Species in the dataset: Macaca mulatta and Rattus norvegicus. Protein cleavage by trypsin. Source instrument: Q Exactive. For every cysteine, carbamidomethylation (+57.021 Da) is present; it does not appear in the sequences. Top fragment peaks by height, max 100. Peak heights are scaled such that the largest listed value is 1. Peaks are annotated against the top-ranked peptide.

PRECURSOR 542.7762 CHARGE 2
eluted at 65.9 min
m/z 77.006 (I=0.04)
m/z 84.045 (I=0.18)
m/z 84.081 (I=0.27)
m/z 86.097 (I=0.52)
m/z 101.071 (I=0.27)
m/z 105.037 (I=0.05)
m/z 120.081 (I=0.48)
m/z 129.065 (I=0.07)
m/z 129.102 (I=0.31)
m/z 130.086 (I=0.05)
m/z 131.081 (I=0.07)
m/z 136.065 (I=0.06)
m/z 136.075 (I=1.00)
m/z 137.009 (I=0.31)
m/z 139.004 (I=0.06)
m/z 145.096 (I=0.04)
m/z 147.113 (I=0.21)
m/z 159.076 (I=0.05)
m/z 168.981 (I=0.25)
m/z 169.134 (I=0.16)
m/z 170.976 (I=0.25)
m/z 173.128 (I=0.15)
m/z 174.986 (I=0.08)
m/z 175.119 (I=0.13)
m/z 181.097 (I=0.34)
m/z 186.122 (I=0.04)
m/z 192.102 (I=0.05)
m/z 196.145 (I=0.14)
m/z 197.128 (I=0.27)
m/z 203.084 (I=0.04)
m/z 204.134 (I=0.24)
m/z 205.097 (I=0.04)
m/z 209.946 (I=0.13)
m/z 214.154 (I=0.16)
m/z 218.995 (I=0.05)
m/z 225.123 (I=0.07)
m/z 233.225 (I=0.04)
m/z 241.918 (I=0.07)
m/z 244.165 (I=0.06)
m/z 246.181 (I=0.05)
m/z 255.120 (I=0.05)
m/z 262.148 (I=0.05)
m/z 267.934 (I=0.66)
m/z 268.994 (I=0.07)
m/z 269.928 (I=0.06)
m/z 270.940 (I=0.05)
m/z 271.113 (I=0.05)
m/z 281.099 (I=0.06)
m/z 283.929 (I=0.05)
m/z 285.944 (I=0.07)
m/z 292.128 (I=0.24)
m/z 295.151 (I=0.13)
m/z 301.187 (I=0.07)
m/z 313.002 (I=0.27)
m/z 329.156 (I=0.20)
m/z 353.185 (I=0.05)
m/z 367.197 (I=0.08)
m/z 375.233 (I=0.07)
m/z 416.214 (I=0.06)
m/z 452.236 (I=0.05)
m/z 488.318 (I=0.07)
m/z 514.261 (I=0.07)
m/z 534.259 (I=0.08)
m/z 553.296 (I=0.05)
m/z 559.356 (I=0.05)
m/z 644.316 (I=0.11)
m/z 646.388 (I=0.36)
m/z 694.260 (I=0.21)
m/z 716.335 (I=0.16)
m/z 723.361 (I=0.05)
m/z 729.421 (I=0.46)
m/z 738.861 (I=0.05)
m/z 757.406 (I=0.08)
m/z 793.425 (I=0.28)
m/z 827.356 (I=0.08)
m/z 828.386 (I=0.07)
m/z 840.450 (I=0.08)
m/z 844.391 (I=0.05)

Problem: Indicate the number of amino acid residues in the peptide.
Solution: The peptide is 9 residues long.

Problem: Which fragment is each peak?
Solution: 136.075 [imm Y]; 86.097 [imm L/I]; 729.421 [y7-CH4SO]; 646.388 [y6]; 793.425 [y7]; 101.071 [imm Q]; 292.128 [b2]; 84.045 [imm Q-NH3]; 175.119 [y1]; 534.259 [precursor-NH3 2+]; 488.318 [y4]; 375.233 [y3]; 262.148 [y2]; 452.236 [y8-H2O 2+]; 559.356 [y5]

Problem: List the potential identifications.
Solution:
1. YQM(+15.99)SALLSR [99%]

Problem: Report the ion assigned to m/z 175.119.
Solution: m/z 175.119 = y1; the last residue (R), charge 1+.

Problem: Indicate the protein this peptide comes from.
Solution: Reticulon (EGK_06080, G7NCQ8, Macaca mulatta), residues 305 to 313 (shared; other genes: 1).

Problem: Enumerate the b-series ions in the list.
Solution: b2.